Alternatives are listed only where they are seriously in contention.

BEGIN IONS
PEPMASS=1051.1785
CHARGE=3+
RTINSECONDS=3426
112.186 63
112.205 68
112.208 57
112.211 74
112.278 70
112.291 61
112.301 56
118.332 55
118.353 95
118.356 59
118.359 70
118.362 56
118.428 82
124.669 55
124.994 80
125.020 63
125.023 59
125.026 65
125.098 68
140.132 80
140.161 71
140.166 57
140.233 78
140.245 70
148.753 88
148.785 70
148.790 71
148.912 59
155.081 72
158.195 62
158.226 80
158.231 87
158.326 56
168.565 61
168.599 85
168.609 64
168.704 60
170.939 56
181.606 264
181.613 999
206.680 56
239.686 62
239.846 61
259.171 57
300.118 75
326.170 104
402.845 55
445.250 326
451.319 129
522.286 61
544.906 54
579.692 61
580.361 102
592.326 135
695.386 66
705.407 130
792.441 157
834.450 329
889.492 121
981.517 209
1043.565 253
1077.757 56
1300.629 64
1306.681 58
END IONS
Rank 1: [TMTpro]-SAELEFPLDEPDSMGADPGPPDEK[TMTpro] 90%
Formula: C125[13C]14H213N27[15N]4O49S; Calculated monoisotopic mass: 3150.5200 Da; Backbone bonds with an ion: 11 of 23; Organism: Homo sapiens; Neutral mass: 3150.514 Da; Order not fixed by the main ion series: S1-E3, P7-D9, E10-D17, P18-G19
Ions assigned:
834.450 → b5
445.250 → y5 2+
1043.565 → y7
981.517 → b6
792.441 → y4
592.326 → b3
705.407 → b4
451.319 → y1
889.492 → y5
326.170 → int PLD
580.361 → y2
300.118 → int PDS
695.386 → y3
522.286 → y7 2+
1306.681 → b9

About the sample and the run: The specimen is from Homo sapiens. Cleaved with trypsin. The peptide ions were fragmented by HCD; the mass spectrometer was Orbitrap Eclipse.